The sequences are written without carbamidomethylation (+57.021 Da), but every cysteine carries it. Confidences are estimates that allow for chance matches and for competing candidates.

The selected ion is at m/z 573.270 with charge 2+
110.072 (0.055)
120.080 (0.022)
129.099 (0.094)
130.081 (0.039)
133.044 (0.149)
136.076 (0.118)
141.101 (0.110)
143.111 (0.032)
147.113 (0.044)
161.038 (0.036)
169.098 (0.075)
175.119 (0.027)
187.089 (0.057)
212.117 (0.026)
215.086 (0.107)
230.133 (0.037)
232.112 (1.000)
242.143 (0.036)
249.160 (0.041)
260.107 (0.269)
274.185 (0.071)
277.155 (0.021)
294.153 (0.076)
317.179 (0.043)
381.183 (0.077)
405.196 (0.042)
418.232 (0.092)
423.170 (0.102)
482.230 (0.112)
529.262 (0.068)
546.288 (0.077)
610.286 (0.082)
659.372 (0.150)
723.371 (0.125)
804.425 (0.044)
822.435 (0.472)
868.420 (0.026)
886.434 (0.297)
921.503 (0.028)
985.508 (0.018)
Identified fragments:
133.044 → a1
136.076 → imm(Y)
147.113 → y1
232.112 → a2
249.160 → int YL-CO
260.107 → b2
277.155 → int YL
294.153 → y2
381.183 → y3
418.232 → y4-CH4SO
423.170 → b3
482.230 → y4
546.288 → y5-CH4SO
610.286 → y5
659.372 → y6-CH4SO
723.371 → y6
822.435 → y7-CH4SO
868.420 → y7-H2O
886.434 → y7
921.503 → y8-CH4SO
985.508 → y8
Sequence: CVYLQTSM[+15.9949]K
Confidence: confident, 99%
Chemical formula: C48H80N12O16S2; Bonds covered: 8 of 8; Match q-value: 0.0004; Source protein: Pregnancy zone protein (PZP, P20742); Species: Homo sapiens; Neutral mass: 1144.525 Da

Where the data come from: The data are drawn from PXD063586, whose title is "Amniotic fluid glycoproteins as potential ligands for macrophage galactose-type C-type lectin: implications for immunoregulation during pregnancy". Sampled organism(s): Homo sapiens. Experimental condition: material: amniotic fluid. enzyme=trypsin. The instrument used was Orbitrap Exploris 480.